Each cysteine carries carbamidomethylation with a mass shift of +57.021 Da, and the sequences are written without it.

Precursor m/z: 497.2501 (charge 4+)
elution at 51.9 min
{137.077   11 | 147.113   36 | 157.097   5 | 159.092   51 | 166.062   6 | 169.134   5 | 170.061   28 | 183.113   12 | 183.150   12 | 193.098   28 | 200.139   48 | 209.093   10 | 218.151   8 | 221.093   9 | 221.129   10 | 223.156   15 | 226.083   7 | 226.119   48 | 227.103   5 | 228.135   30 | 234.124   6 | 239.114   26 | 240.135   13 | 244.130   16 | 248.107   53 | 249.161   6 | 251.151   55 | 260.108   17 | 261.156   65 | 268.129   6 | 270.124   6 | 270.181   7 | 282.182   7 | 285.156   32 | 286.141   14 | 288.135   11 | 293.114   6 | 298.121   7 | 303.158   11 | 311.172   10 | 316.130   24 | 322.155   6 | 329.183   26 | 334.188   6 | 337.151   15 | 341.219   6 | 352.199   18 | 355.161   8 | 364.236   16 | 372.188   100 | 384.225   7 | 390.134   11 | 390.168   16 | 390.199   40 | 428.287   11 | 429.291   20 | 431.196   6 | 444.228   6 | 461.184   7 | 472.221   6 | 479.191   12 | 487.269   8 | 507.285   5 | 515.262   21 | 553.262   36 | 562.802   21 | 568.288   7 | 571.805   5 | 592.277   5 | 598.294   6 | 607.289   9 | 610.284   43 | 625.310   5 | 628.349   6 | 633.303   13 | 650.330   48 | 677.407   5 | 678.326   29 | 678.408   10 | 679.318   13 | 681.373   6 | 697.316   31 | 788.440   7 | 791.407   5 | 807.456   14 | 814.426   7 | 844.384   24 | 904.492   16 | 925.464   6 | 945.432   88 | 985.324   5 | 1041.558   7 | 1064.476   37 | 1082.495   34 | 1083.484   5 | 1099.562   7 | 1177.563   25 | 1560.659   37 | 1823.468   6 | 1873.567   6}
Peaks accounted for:
147.113 y1 +K
261.156 y2 +N
390.199 y3 +E
553.262 y4 +Y
610.284 y5 +G
697.316 y6 +S
844.384 y7 +F
945.432 y8 +T
1082.495 y9 +H
598.294 y10 2+ +L
200.139 b2 +AK
329.183 b3 +E
515.262 b4 +W
678.326 b5 +Y
791.407 b6 +I
904.492 b7 +L
1041.558 b8 +H
571.805 b9 2+ +T
244.130 y2-NH3
372.188 y3-H2O
268.129 y4-H2O 2+
592.277 y5-H2O
1064.476 y9-H2O
1177.563 y10-H2O
183.113 b2-NH3
311.172 b3-H2O
562.802 b9-H2O 2+
487.269 a4
650.330 a5
193.098 int. GY-CO
221.093 int. GY
223.156 int. LH-CO
239.114 int. HT
251.151 int. LH
288.135 int. EW-CO
293.114 int. YE
298.121 int. EW-H2O
316.130 int. EW
334.188 int. LHT-H2O
352.199 int. LHT
364.236 int. ILH
444.228 int. KEW
461.184 int. EWY-H2O
479.191 int. EWY
607.289 int. KEWY
159.092 W immonium
Possible peptides: {"AKEWYILHTFSGYENK": "99%"}
Theoretical neutral mass: 1984.9683 Da
Error: +1.5 ppm
Backbone bonds with an ion: 14 of 15
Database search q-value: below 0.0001
Protein: Transcription termination/antitermination protein NusG (nusG, A0A0B7GX15)
Position in protein: 2-17

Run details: Experimental condition: organism: Treponema phagedenis; material: cell pellet. Peptides were produced with trypsin as the protease. Tandem mass spectra were obtained on Q Exactive.